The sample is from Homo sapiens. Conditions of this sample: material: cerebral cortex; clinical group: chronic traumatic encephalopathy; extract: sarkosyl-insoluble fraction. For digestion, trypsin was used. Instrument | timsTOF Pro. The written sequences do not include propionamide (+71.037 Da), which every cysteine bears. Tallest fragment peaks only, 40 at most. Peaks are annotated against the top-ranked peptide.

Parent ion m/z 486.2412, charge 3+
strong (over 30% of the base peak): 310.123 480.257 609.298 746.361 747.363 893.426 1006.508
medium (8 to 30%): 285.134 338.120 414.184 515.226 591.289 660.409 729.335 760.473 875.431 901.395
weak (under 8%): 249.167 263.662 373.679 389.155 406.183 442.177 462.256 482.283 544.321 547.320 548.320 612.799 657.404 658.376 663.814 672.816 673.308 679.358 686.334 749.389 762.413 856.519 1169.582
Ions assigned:
| m/z | ion |
|---|---|
| 480.257 | y4 |
| 609.298 | y5 +E |
| 746.361 | y6 +H |
| 373.679 | y6^2+ |
| 893.426 | y7 +F |
| 1006.508 | y8 +I |
| 1169.582 | y9 +Y |
| 591.289 | y5-H2O |
| 729.335 | y6-NH3 |
| 875.431 | y7-H2O |
| 285.134 | int(FH) |
| 515.226 | int(FHET) |
Putative IDs:
#1 ICYIFHETFGR 99%
Elemental formula: C68H97N17O17S | Mass error: +3.3 ppm | Matched intensity: 55% | Backbone bonds with an ion: 6 of 10 | Protein: Dynamin-1-like protein (DNM1L, O00429) | Location: 366-376 | Protein's organism: Homo sapiens | Order taken from the database: I1-C2, T8-R11